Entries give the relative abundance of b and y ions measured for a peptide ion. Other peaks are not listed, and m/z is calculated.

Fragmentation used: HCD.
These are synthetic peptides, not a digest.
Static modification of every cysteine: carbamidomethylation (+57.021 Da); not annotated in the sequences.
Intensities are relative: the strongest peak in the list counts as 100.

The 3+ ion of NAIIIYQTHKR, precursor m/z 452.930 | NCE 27
(175.12, 13) (y1) / (186.09, 28) (b2) / (299.17, 24) (b3) / (303.21, 3) (y2)
(335.19, 1) (y5++) / (416.72, 37) (y6++) / (440.27, 5) (y3) / (473.27, 60) (y7++)
(529.81, 100) (y8++) / (541.32, 12) (y4) / (586.35, 63) (y9++) / (621.87, 11) (y10++)
(669.38, 15) (y5) / (832.44, 36) (y6) / (945.53, 16) (y7) / (1058.61, 1) (y8)

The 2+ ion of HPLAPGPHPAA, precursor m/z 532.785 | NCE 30
(161.09, 2) (y2) / (235.12, 56) (b2) / (258.14, 100) (y3) / (335.69, 4) (b7++)
(348.20, 5) (b3) / (395.20, 19) (y4) / (404.22, 31) (b8++) / (419.24, 14) (b4)
(452.74, 6) (b9++) / (464.26, 59) (y10++) / (488.26, 24) (b10++) / (492.26, 3) (y5)
(549.28, 2) (y6) / (573.31, 14) (b6) / (646.33, 53) (y7) / (670.37, 15) (b7)
(717.37, 40) (y8) / (807.43, 39) (b8) / (830.45, 28) (y9) / (927.50, 40) (y10)

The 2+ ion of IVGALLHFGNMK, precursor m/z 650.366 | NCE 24
(147.11, 11) (y1) / (213.16, 29) (b2) / (270.18, 11) (b3) / (278.15, 5) (y2)
(341.22, 26) (b4) / (392.20, 2) (y3) / (449.22, 12) (y4) / (454.30, 23) (b5)
(480.26, 7) (y8++) / (515.78, 9) (y9++) / (544.29, 100) (y10++) / (567.39, 10) (b6)
(593.82, 56) (y11++) / (596.29, 20) (y5) / (704.45, 11) (b7) / (733.35, 53) (y6)
(846.43, 46) (y7) / (851.51, 8) (b8) / (959.51, 32) (y8) / (1022.58, 5) (b10)
(1030.55, 5) (y9) / (1087.57, 92) (y10) / (1153.62, 7) (b11) / (1186.64, 2) (y11)